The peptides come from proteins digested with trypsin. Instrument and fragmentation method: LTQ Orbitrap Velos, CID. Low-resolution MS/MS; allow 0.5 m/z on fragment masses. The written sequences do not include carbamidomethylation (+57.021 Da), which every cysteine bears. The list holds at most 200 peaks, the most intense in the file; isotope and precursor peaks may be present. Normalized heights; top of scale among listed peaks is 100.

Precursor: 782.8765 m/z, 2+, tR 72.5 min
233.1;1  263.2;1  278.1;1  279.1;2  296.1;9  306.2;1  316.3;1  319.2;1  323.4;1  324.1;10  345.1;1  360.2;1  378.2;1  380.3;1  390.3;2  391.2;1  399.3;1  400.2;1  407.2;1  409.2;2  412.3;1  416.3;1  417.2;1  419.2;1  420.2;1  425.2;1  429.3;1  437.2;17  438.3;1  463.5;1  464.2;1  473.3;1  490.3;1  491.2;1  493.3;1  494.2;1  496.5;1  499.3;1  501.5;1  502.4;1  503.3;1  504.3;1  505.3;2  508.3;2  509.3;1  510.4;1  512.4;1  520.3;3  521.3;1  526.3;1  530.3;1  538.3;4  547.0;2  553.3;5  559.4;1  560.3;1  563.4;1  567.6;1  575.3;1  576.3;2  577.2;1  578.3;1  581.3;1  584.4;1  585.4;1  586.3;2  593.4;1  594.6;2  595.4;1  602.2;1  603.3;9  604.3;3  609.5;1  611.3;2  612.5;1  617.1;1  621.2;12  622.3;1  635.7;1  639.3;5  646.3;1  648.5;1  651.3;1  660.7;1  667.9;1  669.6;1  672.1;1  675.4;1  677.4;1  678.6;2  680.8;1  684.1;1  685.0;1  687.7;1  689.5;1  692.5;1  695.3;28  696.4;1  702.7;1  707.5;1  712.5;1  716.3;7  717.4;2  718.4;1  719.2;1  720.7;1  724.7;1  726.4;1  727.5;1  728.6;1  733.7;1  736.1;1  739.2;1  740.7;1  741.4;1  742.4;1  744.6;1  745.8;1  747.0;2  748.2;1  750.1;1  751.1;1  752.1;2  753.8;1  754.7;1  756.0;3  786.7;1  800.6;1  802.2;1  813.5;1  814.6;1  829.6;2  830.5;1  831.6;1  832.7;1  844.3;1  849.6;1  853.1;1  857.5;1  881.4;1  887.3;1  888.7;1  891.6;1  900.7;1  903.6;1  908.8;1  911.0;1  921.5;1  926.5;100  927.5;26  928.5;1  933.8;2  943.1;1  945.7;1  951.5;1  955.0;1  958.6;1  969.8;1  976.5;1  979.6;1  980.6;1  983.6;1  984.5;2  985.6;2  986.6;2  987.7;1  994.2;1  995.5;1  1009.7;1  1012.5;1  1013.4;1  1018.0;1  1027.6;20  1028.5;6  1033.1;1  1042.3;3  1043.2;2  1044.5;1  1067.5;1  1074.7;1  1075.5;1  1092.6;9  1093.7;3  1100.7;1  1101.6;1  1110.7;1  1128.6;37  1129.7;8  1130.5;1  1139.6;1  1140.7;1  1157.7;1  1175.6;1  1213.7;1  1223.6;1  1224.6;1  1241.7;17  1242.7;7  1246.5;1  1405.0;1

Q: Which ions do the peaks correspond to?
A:
m/z 296.1: a2
m/z 324.1: b2
m/z 409.2: a3
m/z 437.2: b3
m/z 438.3: b3 iso1
m/z 505.3: y9-H2O++
m/z 520.3: b4-H2O
m/z 521.3: b4-H2O iso1
m/z 538.3: b4
m/z 553.3: y5
m/z 621.2: b5-H2O
m/z 622.3: b5-H2O iso1
m/z 639.3: b5
m/z 716.3: y6
m/z 717.4: y6 iso1
m/z 926.5: y8
m/z 927.5: y8 iso1
m/z 1027.6: y9
m/z 1028.5: y9 iso1
m/z 1128.6: y10
m/z 1129.7: y10 iso1
m/z 1241.7: y11
m/z 1242.7: y11 iso1

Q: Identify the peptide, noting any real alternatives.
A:
  CYITTPIYYASGR - high, 99%

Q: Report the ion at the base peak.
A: Assignment for m/z 926.5: y8, i.e. the last 8 residues (PIYYASGR), charge 1+.

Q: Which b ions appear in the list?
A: b2, b3, b4 and b5.

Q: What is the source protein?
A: Methionine--tRNA ligase (metG, Q600P5, Mesomycoplasma hyopneumoniae), residues 12 to 24.

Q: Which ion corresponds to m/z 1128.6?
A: The identity of the m/z 1128.6 peak is y10: the last 10 residues (TTPIYYASGR), charge 1+.